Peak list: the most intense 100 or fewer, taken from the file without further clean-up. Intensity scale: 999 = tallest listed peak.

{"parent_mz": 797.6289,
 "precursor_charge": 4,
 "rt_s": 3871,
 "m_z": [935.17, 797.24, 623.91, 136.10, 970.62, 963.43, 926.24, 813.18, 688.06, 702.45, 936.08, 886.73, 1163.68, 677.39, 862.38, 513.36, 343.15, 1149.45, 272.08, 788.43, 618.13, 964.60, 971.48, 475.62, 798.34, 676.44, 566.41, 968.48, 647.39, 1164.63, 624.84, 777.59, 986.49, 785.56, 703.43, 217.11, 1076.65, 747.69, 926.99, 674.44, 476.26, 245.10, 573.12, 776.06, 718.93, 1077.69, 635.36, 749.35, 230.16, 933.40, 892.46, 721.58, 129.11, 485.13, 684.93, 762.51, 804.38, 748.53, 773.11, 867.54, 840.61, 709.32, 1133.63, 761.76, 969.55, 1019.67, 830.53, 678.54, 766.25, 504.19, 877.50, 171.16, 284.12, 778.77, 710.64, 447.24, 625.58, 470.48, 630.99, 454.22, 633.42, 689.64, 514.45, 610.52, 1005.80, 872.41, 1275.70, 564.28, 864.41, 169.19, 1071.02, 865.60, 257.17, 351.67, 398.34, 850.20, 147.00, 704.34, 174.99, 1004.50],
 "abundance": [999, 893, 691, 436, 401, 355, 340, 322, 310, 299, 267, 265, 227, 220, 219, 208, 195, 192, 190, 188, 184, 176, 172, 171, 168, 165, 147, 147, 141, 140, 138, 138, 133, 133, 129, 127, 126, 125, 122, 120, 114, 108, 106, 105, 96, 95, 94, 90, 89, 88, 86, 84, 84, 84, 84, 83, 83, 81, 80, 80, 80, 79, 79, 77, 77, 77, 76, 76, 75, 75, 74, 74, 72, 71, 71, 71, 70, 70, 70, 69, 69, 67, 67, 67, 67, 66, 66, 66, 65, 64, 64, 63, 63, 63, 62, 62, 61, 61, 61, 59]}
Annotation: 147.00 y1, 702.45 y6, 351.67 y6++, 684.93 y12++, 777.59 y14++, 813.18 y15++, 886.73 y16++, 935.17 y17++, 623.91 y17+++, 970.62 y18++, 169.19 b2, 504.19 b5, 635.36 b6, 986.49 b9, 1149.45 b10, 1004.50 b19++, 129.11 y1-H2O, 257.17 y2-H2O, 968.48 b9-H2O, 476.26 a5, 136.10 imm(Y), 703.43 y6 M+1, 969.55 b9-H2O M+1
Candidate peptides: {"APTAYMYSTYVAPFAGQTSDEAYPSDKKK": "firm"}
Modifications: none
Bond coverage: 14 of 28
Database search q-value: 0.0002
Observed mass: 3186.486 Da
Order taken from the database: A1-P2, T3-Y5, Y7-T9, G16-Q17, T18-S19, D20-Y23, P24-K28

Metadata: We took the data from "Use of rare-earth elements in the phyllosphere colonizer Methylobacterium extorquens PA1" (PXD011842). Taxon: Methylorubrum extorquens PA1. The proteins had been digested by trypsin. Fragmentation by HCD; spectra measured on Orbitrap Fusion. The fragment scans are low resolution (about ±0.5 m/z).